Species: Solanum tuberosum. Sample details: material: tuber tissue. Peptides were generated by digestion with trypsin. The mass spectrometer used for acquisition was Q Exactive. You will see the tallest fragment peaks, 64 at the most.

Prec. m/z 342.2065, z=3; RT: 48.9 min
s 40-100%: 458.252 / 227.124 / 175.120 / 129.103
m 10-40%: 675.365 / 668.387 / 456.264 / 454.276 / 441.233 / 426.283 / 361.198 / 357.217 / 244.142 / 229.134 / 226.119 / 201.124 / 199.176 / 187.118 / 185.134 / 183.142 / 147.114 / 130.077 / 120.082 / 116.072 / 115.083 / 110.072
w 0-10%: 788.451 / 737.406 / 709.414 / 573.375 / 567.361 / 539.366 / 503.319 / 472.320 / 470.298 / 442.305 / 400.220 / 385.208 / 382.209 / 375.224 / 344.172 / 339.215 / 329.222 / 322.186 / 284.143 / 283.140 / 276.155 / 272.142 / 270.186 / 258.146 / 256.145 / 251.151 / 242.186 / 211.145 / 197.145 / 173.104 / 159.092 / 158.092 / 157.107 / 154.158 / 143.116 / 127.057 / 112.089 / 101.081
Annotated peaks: 175.120 -> y1, 361.198 -> y2, 458.252 -> y3, 668.387 -> y5, 456.264 -> y7^2, 201.124 -> b2, 454.276 -> b4, 567.361 -> b5, 157.107 -> y1-H2O, 158.092 -> y1-NH3, 344.172 -> y2-NH3, 339.215 -> b3-H2O, 426.283 -> a4, 539.366 -> a5, 159.092 -> immonium W
Peptide: ISRPLPWR
Confidence: almost certain
Formula: C48H77N15O10 | Calculated monoisotopic mass: 1023.5978 Da | Share of listed intensity explained: 31% | Backbone bonds with an ion: 7 of 7 | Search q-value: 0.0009